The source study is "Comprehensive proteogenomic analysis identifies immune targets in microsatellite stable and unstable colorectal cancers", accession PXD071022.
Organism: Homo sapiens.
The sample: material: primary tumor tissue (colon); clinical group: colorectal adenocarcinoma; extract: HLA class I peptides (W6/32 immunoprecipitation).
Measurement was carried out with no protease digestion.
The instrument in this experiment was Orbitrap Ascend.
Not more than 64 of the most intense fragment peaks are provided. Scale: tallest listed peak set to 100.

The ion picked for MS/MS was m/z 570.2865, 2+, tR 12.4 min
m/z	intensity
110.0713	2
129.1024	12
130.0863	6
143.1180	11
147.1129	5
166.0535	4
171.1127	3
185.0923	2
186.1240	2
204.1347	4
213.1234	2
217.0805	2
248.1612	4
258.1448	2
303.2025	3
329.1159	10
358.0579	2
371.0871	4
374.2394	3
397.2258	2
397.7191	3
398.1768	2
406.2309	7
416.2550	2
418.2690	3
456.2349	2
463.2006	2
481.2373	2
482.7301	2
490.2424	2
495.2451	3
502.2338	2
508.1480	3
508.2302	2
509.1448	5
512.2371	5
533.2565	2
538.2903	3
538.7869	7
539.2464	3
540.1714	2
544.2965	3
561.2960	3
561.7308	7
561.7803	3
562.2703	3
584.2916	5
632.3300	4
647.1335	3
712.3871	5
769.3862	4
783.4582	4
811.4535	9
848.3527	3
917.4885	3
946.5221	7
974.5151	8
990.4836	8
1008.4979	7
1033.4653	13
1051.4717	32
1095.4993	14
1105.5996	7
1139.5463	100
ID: RANNQKVYM[+15.9949]
Match probability: 0.98
PTMs: oxidation on M9; Elemental formula: C47H78N16O15S; Theoretical neutral mass: 1138.5553 Da; Error: +2.7 ppm; Intensity explained: 17%; Bonds covered: 5 of 8; Protein: Spectrin beta chain, non-erythrocytic 1 (SPTBN1, Q01082); Position in protein: 374-382; Precursor neutral mass: 1138.558 Da
Fragment ions: y(2) at 329.1159; b(7) at 811.4535; b(8) at 974.5151; a(8) at 946.5221; b(7)++ at 406.2309; b(6) at 712.3871; b(5) at 584.2916; a(7) at 783.4582; y(1) at 166.0535; prec-CH4SO++ at 538.2903; b(7)-NH3++ at 397.7191; b(4) at 456.2349; b(7)-H2O++ at 397.2258